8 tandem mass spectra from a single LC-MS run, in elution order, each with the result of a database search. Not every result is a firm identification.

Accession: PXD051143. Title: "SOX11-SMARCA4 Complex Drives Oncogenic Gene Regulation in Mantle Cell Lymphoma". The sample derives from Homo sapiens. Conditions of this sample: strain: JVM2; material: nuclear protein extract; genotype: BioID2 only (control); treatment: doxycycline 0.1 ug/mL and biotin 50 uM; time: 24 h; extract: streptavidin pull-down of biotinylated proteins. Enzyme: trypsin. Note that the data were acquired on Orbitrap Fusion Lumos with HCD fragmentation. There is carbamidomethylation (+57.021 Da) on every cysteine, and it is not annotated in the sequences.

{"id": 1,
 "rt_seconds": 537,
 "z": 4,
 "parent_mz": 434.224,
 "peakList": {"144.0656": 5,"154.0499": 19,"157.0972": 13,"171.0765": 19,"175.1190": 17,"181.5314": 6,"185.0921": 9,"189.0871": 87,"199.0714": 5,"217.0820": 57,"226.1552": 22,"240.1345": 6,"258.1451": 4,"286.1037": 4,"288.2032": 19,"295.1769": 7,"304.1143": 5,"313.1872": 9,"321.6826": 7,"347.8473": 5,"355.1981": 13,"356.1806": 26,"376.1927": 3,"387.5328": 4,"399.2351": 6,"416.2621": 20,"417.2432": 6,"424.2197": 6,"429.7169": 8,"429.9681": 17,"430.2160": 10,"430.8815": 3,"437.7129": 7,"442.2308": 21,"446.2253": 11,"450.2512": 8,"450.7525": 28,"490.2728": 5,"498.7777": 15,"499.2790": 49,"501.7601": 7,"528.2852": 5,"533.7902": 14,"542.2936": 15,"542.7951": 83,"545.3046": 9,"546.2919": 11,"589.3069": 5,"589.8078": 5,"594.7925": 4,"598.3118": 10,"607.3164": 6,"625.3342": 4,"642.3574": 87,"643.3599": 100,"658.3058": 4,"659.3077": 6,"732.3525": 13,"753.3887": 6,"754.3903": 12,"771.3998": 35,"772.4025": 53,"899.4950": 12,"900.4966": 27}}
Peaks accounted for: 175.12 [y1], 288.20 [y2], 356.18 [b6^2], 399.24 [y3-18], 417.24 [y3], 429.72 [precursor-18^4], 429.97 [precursor-17^4], 430.22 [precursor-17^4 13C], 437.71 [b7^2], 499.28 [b4], 501.76 [b8^2], 546.29 [y4], 594.79 [b10^2], 658.31 [y5-17], 659.31 [b11^2], 732.35 [y6]
Candidates, best first: {"RGERPDYKGEEELR": "probable"}
Apparently also in the isolation window: SESPKEPEQLR (3+), giving 217.08 [b2], 304.11 [b3], 416.26 [y3], 545.30 [y4], 642.36 [y5], 771.40 [y6], 899.50 [y7]

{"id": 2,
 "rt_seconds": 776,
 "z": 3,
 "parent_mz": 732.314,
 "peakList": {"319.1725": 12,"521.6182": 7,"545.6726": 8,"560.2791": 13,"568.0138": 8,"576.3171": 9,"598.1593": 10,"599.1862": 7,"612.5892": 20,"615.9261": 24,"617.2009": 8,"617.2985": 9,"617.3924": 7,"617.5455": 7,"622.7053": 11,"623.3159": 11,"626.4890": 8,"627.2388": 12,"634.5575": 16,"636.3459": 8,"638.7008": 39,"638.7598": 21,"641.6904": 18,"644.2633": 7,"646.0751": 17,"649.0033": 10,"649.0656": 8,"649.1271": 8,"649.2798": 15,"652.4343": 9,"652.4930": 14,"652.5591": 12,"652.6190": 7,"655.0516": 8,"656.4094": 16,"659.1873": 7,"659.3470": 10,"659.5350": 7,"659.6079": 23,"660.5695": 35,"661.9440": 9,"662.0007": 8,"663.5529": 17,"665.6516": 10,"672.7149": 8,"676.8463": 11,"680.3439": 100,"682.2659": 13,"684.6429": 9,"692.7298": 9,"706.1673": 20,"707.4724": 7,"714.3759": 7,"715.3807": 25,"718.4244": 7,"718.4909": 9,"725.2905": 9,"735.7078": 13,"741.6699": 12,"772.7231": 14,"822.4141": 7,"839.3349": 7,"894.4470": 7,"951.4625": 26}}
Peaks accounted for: 319.17 [y3], 636.35 [y6], 725.29 [b10], 839.33 [b12], 894.45 [y10], 951.46 [y11]
Candidates, best first: {"HSSGGGGGGAGGGGGSM(+15.99)GGGGSGFISGR": "possible"}

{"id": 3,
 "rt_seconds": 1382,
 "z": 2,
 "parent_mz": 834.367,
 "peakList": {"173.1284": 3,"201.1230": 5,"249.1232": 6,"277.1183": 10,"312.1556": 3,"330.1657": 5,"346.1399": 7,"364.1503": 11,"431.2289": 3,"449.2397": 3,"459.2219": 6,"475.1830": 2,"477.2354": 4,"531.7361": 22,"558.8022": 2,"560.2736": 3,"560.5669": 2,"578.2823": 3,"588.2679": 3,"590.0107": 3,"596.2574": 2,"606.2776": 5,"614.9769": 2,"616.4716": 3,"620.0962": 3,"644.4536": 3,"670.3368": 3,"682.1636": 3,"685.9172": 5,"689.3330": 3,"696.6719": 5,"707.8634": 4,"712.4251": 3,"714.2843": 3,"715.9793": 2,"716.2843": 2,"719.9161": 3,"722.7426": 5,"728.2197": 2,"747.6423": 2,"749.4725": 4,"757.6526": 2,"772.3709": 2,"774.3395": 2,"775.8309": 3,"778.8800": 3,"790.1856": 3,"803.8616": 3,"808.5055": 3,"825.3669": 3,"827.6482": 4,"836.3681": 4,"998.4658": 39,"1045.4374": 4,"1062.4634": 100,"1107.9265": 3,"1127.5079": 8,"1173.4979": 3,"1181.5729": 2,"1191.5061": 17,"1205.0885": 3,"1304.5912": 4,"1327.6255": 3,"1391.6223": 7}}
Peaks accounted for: 173.13 [SL-28 internal], 201.12 [SL internal], 249.12 [a2], 277.12 [b2], 312.16 [ESL-18 internal], 330.17 [ESL internal], 346.14 [b3-18], 364.15 [b3], 449.24 [a4], 459.22 [b4-18], 477.24 [b4], 531.74 [y9^2], 578.28 [a5], 588.27 [b5-18], 596.26 [y10^2], 606.28 [b5], 689.33 [y6], 772.37 [y7-64], 825.37 [precursor-18^2], 836.37 [y7], 998.47 [y9-64], 1045.44 [y9-17], 1062.46 [y9], 1127.51 [y10-64], 1173.50 [y10-18], 1191.51 [y10], 1304.59 [y11], 1327.63 [y12-64], 1391.62 [y12]
Candidates, best first: {"FESLEPEM(+15.99)NNQASR": "probable"}

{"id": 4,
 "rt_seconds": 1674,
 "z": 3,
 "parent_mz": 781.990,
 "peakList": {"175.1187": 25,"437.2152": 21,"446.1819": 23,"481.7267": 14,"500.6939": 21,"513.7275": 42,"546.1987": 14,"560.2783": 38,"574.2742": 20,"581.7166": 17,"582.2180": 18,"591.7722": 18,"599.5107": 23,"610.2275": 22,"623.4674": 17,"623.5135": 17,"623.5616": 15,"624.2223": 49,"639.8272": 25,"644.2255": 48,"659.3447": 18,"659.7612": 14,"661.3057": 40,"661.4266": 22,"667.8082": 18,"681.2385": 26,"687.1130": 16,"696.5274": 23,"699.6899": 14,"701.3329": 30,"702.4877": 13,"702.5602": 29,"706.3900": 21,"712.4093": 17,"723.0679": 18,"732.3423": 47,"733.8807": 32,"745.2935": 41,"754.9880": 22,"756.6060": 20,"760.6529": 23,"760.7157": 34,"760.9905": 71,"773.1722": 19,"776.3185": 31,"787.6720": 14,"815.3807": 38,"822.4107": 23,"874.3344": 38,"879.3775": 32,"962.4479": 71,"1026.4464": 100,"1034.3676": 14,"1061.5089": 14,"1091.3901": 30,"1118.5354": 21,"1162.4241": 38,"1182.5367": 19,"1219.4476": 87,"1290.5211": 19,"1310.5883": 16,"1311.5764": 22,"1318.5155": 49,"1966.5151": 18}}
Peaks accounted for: 175.12 [y1], 437.22 [y3], 446.18 [b3], 481.73 [y8-64^2], 513.73 [y8^2], 546.20 [b9^2], 574.27 [y4], 581.72 [b10^2], 582.22 [b10^2 13C], 591.77 [y10^2], 610.23 [b11^2], 659.76 [b12^2], 661.31 [y5], 732.34 [y6], 745.29 [b6], 760.65 [precursor-64^3], 776.32 [precursor-17^3], 815.38 [y7-64], 874.33 [b7], 879.38 [y7], 962.45 [y8-64], 1026.45 [y8], 1034.37 [b8], 1091.39 [b9], 1118.54 [y10-64], 1162.42 [b10], 1182.54 [y10], 1219.45 [b11], 1290.52 [a12], 1310.59 [y12], 1318.52 [b12]
Candidates, best first: {"RECPSDECGAGVFM(+15.99)ASHFDR": "confident"}

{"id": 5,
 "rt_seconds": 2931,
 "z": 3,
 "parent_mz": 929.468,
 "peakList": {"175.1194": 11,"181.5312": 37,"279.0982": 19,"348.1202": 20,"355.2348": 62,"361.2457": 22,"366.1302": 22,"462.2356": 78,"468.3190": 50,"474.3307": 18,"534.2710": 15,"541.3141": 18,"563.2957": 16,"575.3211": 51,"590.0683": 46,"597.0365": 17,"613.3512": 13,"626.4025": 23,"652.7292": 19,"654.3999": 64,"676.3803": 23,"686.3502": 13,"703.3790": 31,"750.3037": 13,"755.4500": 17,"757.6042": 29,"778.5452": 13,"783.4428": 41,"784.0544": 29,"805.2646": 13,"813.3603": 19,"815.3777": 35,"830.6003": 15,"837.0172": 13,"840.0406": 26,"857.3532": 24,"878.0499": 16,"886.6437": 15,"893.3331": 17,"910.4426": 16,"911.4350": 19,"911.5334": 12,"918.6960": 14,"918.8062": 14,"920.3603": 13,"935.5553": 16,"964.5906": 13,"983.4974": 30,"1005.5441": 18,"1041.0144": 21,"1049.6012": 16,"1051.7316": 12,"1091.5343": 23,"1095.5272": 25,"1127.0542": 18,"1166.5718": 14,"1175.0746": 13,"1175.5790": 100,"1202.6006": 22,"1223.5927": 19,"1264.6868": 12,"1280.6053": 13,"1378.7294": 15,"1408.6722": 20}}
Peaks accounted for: 361.25 [y3], 474.33 [y4], 563.30 [b6], 676.38 [b7], 910.44 [b9], 935.56 [y8], 1049.60 [y9], 1095.53 [b11], 1223.59 [b12], 1264.69 [y11], 1280.61 [b13], 1378.73 [y12], 1408.67 [b14]
Candidates, best first: {"HTGPGLLSM(+15.99)ANQGQNTNNSQFVITLK": "probable"}

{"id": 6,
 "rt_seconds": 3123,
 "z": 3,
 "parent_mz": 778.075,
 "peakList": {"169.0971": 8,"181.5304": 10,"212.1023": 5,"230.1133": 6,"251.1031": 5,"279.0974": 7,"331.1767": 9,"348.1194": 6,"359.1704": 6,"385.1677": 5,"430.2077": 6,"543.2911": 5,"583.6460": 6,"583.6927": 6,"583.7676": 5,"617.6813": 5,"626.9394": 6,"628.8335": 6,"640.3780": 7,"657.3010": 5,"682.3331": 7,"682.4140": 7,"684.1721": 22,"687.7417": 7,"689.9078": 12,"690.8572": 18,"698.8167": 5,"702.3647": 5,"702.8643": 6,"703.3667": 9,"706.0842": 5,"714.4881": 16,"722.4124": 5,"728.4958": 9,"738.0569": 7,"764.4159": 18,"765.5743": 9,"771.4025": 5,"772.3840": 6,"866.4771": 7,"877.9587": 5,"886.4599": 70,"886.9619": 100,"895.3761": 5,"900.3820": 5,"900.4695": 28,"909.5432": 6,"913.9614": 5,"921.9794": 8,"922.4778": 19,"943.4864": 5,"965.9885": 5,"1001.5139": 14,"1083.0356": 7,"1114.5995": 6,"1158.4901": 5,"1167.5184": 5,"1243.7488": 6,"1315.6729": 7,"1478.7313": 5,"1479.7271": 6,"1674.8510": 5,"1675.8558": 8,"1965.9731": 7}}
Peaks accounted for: 212.10 [b3-18], 230.11 [b3], 359.17 [b4-18], 543.29 [b6-18], 886.46 [y15^2], 886.96 [y15^2 13C], 900.47 [y7], 921.98 [y16^2], 1001.51 [y8], 1114.60 [y9], 1315.67 [y11], 1478.73 [y12], 1479.73 [y12 13C], 1674.85 [y14], 1675.86 [y14 13C]
Candidates, best first: {"AGTFIAPPVYSNITPYQSHLR": "probable"}

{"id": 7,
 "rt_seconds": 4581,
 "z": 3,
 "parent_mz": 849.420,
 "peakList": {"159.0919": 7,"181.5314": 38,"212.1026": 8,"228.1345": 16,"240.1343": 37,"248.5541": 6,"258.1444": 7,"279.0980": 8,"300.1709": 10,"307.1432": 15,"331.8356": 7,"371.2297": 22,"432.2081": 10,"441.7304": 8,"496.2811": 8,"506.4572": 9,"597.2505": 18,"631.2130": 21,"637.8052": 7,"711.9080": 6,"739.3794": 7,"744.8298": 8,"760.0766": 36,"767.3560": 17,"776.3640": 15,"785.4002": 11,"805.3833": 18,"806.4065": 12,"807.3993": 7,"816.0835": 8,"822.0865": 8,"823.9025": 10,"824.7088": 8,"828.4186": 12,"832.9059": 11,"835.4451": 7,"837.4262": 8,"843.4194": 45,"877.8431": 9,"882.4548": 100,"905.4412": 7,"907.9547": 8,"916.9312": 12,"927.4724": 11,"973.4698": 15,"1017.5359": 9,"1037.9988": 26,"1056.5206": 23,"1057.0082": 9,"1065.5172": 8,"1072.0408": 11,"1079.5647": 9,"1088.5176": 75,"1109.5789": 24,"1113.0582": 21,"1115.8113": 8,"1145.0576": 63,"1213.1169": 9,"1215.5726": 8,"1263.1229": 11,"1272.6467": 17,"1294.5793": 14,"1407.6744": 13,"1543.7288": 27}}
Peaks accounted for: 228.13 [NI internal], 240.13 [b2-18], 258.14 [b2], 307.14 [y2], 371.23 [b3], 441.73 [y7^2], 637.81 [b10^2], 767.36 [b12-18^2], 776.36 [b12^2], 785.40 [y6], 806.41 [y19^3], 823.90 [b13-18^2], 832.91 [b13^2], 843.42 [y13^2], 882.45 [y7], 973.47 [y15^2], 1038.00 [y16^2], 1056.52 [y17-64^2], 1088.52 [y17^2], 1109.58 [y9], 1113.06 [y18-64^2], 1145.06 [y18^2], 1272.65 [y10]
Candidates, best first: {"EKLTELM(+15.99)FEHYNIPAFFLCK": "confident"}

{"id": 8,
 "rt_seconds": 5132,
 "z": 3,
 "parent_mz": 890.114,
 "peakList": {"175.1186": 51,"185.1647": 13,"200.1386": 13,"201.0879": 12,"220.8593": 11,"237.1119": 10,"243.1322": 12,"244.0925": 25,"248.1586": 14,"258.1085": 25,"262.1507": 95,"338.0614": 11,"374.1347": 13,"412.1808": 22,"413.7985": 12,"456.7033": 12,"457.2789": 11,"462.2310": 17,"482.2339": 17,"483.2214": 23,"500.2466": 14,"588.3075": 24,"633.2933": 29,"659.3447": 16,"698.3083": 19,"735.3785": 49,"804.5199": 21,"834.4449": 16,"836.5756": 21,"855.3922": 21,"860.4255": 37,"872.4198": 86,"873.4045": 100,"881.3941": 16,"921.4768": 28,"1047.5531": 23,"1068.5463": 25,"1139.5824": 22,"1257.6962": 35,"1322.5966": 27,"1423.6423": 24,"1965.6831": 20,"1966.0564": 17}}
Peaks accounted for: 175.12 [y1], 200.14 [a2], 588.31 [y5], 735.38 [y6], 834.44 [y7], 921.48 [y8], 1068.55 [y9], 1139.58 [y10]
Candidates, best first: {"NLPQYVSNELLEEAFSVFGQVER": "probable"}